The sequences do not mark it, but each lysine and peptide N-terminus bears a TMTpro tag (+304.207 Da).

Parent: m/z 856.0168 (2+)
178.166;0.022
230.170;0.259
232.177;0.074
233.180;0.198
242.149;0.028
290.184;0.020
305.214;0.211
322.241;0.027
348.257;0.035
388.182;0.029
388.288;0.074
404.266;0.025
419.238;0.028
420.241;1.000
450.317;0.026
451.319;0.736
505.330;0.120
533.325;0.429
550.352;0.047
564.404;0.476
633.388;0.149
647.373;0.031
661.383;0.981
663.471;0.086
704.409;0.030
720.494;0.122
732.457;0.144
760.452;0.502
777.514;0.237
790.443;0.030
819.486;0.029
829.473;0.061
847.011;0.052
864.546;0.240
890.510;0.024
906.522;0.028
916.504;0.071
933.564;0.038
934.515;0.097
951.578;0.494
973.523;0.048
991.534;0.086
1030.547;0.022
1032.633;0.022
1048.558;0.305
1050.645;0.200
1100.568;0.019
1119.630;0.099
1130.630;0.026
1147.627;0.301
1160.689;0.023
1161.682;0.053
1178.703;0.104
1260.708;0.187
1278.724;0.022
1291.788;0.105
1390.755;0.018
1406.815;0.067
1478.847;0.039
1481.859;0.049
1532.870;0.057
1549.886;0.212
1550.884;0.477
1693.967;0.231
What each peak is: 451.319: y1 +K, 564.404: y2 +L, 663.471: y3 +V, 720.494: y4 +G, 777.514: y5 +G, 864.546: y6 +S, 951.578: y7 +S, 1050.645: y8 +V, 1178.703: y9 +Q, 1291.788: y10 +I, 420.241: b1 +D, 533.325: b2 +I, 661.383: b3 +Q, 760.452: b4 +V, 934.515: b6 +SS, 991.534: b7 +G, 1048.558: b8 +G, 1147.627: b9 +V, 1260.708: b10 +L, 933.564: y7-H2O, 1032.633: y8-H2O, 1160.689: y9-H2O, 1161.682: y9-NH3, 829.473: b5-H2O, 916.504: b6-H2O, 973.523: b7-H2O, 1030.547: b8-H2O, 505.330: a2, 633.388: a3, 732.457: a4, 906.522: a6, 1119.630: a9, 847.011: precursor-H2O²⁺, 242.149: internal-IQ, 305.214: intact tag
Peptide candidates:
  DIQVSSGGVLK | near certain, 99%
Formula: C63[13C]14H133N15[15N]4O23; Theoretical neutral mass: 1710.0173 Da; Intensity explained: 78%; Bonds covered: 10 of 10; Protein match: Ectonucleoside triphosphate diphosphohydrolase 1 (Entpd1, P55772); Protein positions: 268-278; Residues whose order the peaks leave open: none

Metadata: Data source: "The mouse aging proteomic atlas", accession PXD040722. Species: Mus musculus. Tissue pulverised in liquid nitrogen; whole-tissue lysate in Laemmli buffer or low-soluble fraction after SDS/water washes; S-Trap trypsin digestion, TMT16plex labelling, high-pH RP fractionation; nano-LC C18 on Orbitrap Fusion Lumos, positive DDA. Sample details: strain: C57BL/6J; genotype: wild type; mixed in run: ages 6, 15, 24 and 30 months. Proteolysis: trypsin. The peptides were measured on Orbitrap Fusion Lumos.